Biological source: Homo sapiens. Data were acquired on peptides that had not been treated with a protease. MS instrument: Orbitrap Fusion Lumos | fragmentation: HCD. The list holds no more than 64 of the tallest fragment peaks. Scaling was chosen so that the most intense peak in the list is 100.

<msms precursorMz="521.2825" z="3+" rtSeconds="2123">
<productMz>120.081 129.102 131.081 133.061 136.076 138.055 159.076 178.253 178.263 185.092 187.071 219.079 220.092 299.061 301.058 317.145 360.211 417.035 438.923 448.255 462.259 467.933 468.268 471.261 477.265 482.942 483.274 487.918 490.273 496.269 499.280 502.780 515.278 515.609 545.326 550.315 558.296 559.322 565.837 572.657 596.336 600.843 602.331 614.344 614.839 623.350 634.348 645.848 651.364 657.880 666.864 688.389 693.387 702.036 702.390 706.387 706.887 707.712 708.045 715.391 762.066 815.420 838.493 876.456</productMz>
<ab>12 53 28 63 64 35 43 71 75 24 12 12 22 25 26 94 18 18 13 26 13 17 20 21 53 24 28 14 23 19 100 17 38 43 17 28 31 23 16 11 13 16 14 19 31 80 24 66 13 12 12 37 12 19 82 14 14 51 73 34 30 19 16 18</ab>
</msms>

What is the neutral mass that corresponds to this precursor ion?
1560.826 Da. Working: subtract the proton mass 1.00728 from the m/z, then multiply by 3.

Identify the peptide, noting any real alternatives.
DAKRYIEKIQPSGG
Reliability: 99%

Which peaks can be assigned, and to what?
133.061 = y2 | 220.092 = y3 | 317.145 = y4 | 815.420 = y8 | 688.389 = y12 2+ | 482.942 = y13 3+ | 187.071 = b2 | 876.456 = b7 | 502.780 = b8 2+ | 559.322 = b9 2+ | 623.350 = b10 2+ | 715.391 = b12 2+ | 550.315 = b9-H2O 2+ | 614.344 = b10-H2O 2+ | 614.839 = b10-NH3 2+ | 706.387 = b12-H2O 2+ | 159.076 = a2 | 515.278 = precursor-H2O 3+ | 515.609 = precursor-NH3 3+ | 136.076 = immonium Y | 483.274 = y13 3+ iso1 | 706.887 = b12-H2O 2+ iso1